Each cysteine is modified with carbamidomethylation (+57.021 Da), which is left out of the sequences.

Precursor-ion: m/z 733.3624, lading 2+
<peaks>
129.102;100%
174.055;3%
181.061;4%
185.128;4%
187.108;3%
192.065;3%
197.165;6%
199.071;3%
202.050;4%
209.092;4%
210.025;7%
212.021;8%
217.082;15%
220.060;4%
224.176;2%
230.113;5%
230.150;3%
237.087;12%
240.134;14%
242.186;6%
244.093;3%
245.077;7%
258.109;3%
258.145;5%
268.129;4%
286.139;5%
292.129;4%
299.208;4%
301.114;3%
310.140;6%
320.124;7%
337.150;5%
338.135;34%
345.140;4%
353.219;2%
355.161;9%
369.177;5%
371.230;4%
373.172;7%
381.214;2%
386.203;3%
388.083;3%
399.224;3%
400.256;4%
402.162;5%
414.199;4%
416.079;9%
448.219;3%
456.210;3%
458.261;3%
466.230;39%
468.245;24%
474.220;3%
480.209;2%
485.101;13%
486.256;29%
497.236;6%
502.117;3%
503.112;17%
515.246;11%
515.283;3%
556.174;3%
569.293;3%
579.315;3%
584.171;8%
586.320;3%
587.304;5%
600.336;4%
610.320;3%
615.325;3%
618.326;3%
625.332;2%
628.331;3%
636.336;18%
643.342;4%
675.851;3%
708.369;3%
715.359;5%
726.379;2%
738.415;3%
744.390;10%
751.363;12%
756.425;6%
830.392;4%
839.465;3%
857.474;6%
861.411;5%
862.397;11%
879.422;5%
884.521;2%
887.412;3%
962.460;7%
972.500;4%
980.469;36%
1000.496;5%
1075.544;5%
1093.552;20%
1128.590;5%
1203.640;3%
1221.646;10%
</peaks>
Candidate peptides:
1. DEKLTQDGLKTW[+31.9898] [highly likely, 90%]
PTMs: dioxidation on W12
Chemical formula: C63H100N16O24
Precursor mass error: +0.4 ppm
Backbone bonds with an ion: 11 of 11
Species: Caenorhabditis elegans
Fragment ions: a2 at 217.082; int(TQ) at 230.113; int(KT) at 230.150; y1 at 237.087; int(EK-H2O) at 240.134; int(KL) at 242.186; int(QD) at 244.093; b2 at 245.077; int(EK) at 258.145; int(DGL) at 286.139; int(GLK) at 299.208; int(QDG) at 301.114; y2-H2O at 320.124; y2 at 338.135; int(TQD) at 345.140; int(EKL-H2O) at 353.219; b3-H2O at 355.161; int(EKL) at 371.230; b3 at 373.172; int(GLKT) at 400.256; int(TQDG) at 402.162; int(QDGL) at 414.199; y3-H2O at 448.219; a4 at 458.261; y3 at 466.230; b4-H2O at 468.245; b4 at 486.256; b5-H2O at 569.293; y4 at 579.315; b5 at 587.304; b11++ at 615.325; y5-H2O at 618.326; y5 at 636.336; y11++ at 675.851; b6 at 715.359; y6 at 751.363; b7 at 830.392; y7-H2O at 861.411; y7-NH3 at 862.397; y7 at 879.422; b8 at 887.412; y8-H2O at 962.460; a9 at 972.500; y8 at 980.469; b9 at 1000.496; y9-H2O at 1075.544; y9 at 1093.552; b10 at 1128.590; y10-H2O at 1203.640; y10 at 1221.646

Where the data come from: The sample was sourced from Caenorhabditis elegans. Sample conditions: strain: syp-4::ha(ie29); gfp::cosa-1(meIs8); genotype: HA-tagged SYP-4, GFP-tagged COSA-1; material: meiotic nuclei from germline; time: young adult (48 hours after L1); medium: peptone-enriched nematode growth medium with E. coli OP50; treatment: bait: anti-HA antibody (SYP-4::HA); extract: anti-HA immunoprecipitation, in-gel digestion. Peptides were generated by digestion with chymotrypsin.